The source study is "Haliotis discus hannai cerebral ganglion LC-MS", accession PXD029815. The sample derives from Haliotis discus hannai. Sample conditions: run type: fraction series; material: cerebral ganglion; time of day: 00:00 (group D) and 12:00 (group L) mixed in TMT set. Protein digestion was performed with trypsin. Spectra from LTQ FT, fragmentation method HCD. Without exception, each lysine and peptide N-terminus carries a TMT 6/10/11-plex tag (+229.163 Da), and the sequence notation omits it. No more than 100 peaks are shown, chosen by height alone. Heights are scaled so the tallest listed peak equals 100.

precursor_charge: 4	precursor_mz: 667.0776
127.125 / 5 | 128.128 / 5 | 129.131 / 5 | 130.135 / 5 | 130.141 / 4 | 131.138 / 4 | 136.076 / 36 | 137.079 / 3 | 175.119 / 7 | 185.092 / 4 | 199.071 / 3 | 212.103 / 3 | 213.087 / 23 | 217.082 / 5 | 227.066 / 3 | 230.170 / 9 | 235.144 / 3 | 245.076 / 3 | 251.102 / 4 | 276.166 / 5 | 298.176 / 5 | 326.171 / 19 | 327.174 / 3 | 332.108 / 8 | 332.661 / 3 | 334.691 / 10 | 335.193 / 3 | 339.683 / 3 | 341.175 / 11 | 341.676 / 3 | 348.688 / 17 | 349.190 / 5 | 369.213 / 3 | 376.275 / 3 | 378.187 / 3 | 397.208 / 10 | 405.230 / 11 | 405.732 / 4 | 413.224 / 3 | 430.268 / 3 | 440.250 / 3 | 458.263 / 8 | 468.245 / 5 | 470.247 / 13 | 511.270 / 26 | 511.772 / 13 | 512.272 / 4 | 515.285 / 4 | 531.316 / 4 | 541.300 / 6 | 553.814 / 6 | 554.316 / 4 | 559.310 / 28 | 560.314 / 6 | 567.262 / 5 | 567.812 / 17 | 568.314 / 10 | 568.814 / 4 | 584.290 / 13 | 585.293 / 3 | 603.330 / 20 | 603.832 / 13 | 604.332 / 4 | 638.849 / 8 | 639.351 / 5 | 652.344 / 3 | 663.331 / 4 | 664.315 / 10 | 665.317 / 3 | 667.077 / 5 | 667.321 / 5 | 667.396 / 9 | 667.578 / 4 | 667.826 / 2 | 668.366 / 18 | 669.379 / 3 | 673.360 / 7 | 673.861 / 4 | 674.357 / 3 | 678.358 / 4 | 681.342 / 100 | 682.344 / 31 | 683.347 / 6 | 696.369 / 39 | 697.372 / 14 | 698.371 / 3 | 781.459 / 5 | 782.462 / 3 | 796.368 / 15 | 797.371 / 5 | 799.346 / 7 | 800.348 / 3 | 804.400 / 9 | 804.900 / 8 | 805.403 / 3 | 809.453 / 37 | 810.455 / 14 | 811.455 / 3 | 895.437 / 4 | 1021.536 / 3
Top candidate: PMTHLPDLAASEDYVDPNGHTR (near certain)
Ions assigned: reporter at 127.125 | reporter at 128.128 | reporter at 129.131 | reporter at 130.135 | reporter at 130.141 | reporter at 131.138 | imm Y at 136.076 | imm Y 13C at 137.079 | y1 at 175.119 | internal PD-CO at 185.092 | internal SE-H2O at 199.071 | internal PN at 212.103 | internal PD at 213.087 | internal SE at 217.082 | internal ED-H2O at 227.066 | cleaved tag at 230.170 | internal ED at 245.076 | y2 at 276.166 | internal LPD at 326.171 | internal LPD 13C at 327.174 | internal SED at 332.108 | y6-NH3++ at 332.661 | b4-H2O++ at 339.683 | y6++ at 341.175 | y6++ 13C at 341.676 | b4++ at 348.688 | b4++ 13C at 349.190 | internal PDLA at 397.208 | b5++ at 405.230 | b5++ 13C at 405.732 | y3 at 413.224 | a2 at 430.268 | b2-H2O at 440.250 | b2 at 458.263 | internal PDLAA at 468.245 | y4 at 470.247 | b7++ at 511.270 | b7++ 13C at 511.772 | b7++ 13C2 at 512.272 | a3 at 531.316 | b3-H2O at 541.300 | b3 at 559.310 | b3 13C at 560.314 | y5-NH3 at 567.262 | b8++ at 567.812 | b8++ 13C at 568.314 | b8++ 13C2 at 568.814 | y5 at 584.290 | y5 13C at 585.293 | b9++ at 603.330 | b9++ 13C at 603.832 | b9++ 13C2 at 604.332 | b10++ at 638.849 | b10++ 13C at 639.351 | y6-H2O at 663.331 | y6-NH3 at 664.315 | y6-NH3 13C at 665.317 | precursor++++ at 667.077 | b11-H2O++ at 673.360 | b11-H2O++ 13C at 673.861 | b11-H2O++ 13C2 at 674.357 | b4-H2O at 678.358 | y6 at 681.342 | y6 13C at 682.344 | y6 13C2 at 683.347 | b4 at 696.369 | b4 13C at 697.372 | b4 13C2 at 698.371 | a5 at 781.459 | a5 13C at 782.462 | y7 at 796.368 | y7 13C at 797.371 | b13++ at 804.400 | b13++ 13C at 804.900 | b13++ 13C2 at 805.403 | b5 at 809.453 | b5 13C at 810.455 | b5 13C2 at 811.455 | y8 at 895.437 | b7 at 1021.536